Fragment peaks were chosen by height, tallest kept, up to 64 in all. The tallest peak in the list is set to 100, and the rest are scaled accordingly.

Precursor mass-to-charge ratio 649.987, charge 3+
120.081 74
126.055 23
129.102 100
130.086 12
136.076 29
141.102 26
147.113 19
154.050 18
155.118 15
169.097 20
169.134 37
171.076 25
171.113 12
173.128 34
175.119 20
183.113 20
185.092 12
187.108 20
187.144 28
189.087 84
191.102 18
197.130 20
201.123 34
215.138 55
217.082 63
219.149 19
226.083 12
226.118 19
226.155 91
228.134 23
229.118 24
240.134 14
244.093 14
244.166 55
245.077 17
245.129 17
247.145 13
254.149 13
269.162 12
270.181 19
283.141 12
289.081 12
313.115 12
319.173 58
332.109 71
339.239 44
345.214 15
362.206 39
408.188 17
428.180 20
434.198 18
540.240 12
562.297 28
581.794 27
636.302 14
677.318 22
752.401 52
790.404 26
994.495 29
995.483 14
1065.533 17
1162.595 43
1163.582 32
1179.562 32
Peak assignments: 175.119: y(1) +R, 319.173: y(3) +GS, 434.198: y(4) +D, 562.297: y(5) +K, 677.318: y(6) +D, 790.404: y(7) +L, 994.495: y(9) +GF, 1065.533: y(10) +A, 1162.595: y(11) +P, 581.794: y(11)(2+), 229.118: b(2) +LD, 245.129: y(2)-NH3, 540.240: b(6)-H2O, 201.123: a(2), 226.118: int. PAG, 120.081: F immonium
Best match: LDQGGSIDPAGFLDKDGSR
P(correct): 0.70
Other possibilities: LDQGGSIDPAGFIDKDGSR (prob. 0.25)
I/L variants: identical fragment masses.
Precursor neutral mass: 1946.939 Da

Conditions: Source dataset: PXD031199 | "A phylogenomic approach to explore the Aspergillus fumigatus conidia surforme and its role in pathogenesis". Sample conditions: material: conidial surface peptides (trypsin shaving); medium: potato dextrose agar. The protease here was trypsin. Run on Q Exactive HF.